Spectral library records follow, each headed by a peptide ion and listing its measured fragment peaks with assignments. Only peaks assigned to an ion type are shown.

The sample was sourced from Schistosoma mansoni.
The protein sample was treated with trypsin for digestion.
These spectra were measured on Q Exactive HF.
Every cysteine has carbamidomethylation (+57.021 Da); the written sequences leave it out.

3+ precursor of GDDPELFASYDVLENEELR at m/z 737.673
* 173.055 -> 6.9 b2+;
* 175.119 -> 17.3 y1+;
* 223.108 -> 6.7 internal SY-CO;
* 227.102 -> 24.0 internal PE;
* 243.134 -> 4.2 internal EL;
* 251.102 -> 4.8 internal SY;
* 271.176 -> 5.9 y2-NH3+;
* 279.098 -> 4.0 internal YD;
* 288.203 -> 23.2 y2+;
* 340.186 -> 10.7 internal PEL;
* 366.129 -> 10.0 internal SYD;
* 417.246 -> 12.9 y3+;
* 546.290 -> 9.5 y4+;
* 660.331 -> 47.8 y5+;
* 771.362 -> 10.0 y6-H2O+;
* 772.354 -> 13.1 y6-NH3+;
* 789.373 -> 100.0 y6+;
* 902.451 -> 84.9 y7+;
* 1001.523 -> 26.5 y8+;
* 1116.555 -> 13.5 y9+
Estimated confidence: confident, 99%